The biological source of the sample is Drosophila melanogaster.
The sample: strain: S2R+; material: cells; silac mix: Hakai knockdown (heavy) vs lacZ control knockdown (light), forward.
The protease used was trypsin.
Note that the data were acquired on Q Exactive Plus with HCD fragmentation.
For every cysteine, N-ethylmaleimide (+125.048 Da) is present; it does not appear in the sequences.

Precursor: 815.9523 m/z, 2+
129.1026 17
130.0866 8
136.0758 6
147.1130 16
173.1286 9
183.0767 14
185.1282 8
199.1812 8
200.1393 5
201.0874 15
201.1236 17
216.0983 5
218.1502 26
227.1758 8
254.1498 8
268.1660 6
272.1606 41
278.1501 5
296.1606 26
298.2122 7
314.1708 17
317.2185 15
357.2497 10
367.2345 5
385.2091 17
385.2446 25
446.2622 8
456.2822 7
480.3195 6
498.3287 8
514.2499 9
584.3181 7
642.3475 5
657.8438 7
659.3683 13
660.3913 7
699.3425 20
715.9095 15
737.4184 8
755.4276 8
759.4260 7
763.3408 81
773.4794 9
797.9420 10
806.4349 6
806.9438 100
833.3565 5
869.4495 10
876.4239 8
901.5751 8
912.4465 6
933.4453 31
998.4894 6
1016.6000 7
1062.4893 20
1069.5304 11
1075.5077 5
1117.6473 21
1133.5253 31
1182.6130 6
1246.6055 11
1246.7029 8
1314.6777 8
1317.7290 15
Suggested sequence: [+42.0106]-ASLAETDKITLEVAK, probability 85%
Modifications: acetylation on the N-terminus
Chemical formula: C71H123N17O26
Calculated mass: 1629.8825 Da
Precursor mass error: +4.6 ppm
Intensity explained: 54%
From protein: V-type proton ATPase catalytic subunit A isoform 2 (Vha68-2, Q27331)
Protein positions: 496-510
Observed mass: 1629.890 Da
Fragment annotation:
m/z 129.1026: y1-18
m/z 130.0866: y1-17
m/z 147.1130: y1
m/z 183.0767: b2-18
m/z 185.1282: internal LA
m/z 200.1393: y2-18
m/z 201.0874: b2
m/z 201.1236: y2-17
m/z 218.1502: y2
m/z 254.1498: internal SLA-18
m/z 272.1606: internal SLA
m/z 296.1606: b3-18
m/z 314.1708: b3
m/z 317.2185: y3
m/z 385.2091: b4
m/z 446.2622: y4
m/z 514.2499: b5
m/z 584.3181: b11-18^2
m/z 657.8438: b12^2
m/z 659.3683: y12^2
m/z 660.3913: y6
m/z 715.9095: y13^2
m/z 759.4260: y14^2
m/z 773.4794: y7
m/z 806.9438: precursor-18^2
m/z 901.5751: y8
m/z 1016.6000: y9
m/z 1117.6473: y10
m/z 1314.6777: b12
m/z 1317.7290: y12